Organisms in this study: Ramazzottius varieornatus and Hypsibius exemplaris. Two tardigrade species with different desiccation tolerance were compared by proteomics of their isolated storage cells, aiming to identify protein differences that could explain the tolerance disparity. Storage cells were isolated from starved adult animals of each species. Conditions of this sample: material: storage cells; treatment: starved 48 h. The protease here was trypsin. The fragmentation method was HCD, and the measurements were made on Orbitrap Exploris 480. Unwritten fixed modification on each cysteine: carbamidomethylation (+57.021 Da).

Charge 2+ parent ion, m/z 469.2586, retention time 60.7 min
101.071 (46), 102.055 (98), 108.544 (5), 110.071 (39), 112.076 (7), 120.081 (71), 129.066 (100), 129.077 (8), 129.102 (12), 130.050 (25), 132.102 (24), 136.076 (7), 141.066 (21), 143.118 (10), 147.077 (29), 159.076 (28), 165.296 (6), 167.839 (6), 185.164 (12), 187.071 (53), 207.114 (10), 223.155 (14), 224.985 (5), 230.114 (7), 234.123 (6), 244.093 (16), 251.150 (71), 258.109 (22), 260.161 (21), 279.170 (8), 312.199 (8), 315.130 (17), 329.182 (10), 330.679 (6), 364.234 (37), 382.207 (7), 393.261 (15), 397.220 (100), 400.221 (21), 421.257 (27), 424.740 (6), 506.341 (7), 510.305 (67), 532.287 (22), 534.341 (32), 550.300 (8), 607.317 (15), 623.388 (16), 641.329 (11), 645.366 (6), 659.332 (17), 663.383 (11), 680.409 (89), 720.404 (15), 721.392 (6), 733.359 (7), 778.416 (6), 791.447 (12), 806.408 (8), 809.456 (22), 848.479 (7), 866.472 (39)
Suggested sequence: AGEGIIHLQ
Conf.: 0.99
Lower-ranked matches: none in contention
Theoretical neutral mass: 936.5029 Da; Error: -0.2 ppm; Matched intensity: 70%; Cleavages seen: 8 of 8; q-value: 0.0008; Taxon: Ramazzottius varieornatus; Termini: one end was not made by the enzyme; Residues the ladder does not order: none
Fragment ions:
y_3: 397.22
b_2: 129.07
immonium E: 102.06
y_6: 680.41
int. IH: 251.15
y_4: 510.31
int. GE: 187.07
a_2: 101.07
immonium H: 110.07
y_8: 866.47
int. IIH: 364.23
y_1: 147.08
int. GE-CO: 159.08
int. GIIH: 421.26
y_1-NH3: 130.05
y_7: 809.46
b_3: 258.11
y_2: 260.16
b_4: 315.13
y_5: 623.39
int. GEG: 244.09
int. IH-CO: 223.16
b_8: 791.45
y_6-NH3: 663.38
y_5^2: 312.20
a_3: 230.11
y_8-H2O^2: 424.74
b_7-H2O^2: 330.68